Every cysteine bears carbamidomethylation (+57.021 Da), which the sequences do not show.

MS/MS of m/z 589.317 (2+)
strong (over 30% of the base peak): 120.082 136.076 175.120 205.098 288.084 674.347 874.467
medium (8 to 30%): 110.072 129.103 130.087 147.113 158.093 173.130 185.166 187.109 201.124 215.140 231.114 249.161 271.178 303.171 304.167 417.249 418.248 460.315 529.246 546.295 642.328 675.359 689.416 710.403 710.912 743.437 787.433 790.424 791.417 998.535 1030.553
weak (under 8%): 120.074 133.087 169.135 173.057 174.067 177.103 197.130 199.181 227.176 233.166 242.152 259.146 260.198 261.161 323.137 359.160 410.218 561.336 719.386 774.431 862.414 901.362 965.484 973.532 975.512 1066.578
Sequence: FGVSLQELER
Probability: 0.99
Formula: C52H84N14O17 | Bond coverage: 9 of 9 | Source protein: Protein FAM13A (FAM13A, O94988) | Position in protein: 41-50 | Taxon: Homo sapiens
Identified fragments: 120.08: F immonium, 158.09: y1-NH3, 175.12: y1, 177.10: a2, 205.10: b2, 304.17: b3, 417.25: y3, 546.30: y4, 674.35: y5, 787.43: y6, 874.47: b8, 973.53: y8, 1030.55: y9

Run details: Sample species: Homo sapiens. Fragmentation used: HCD.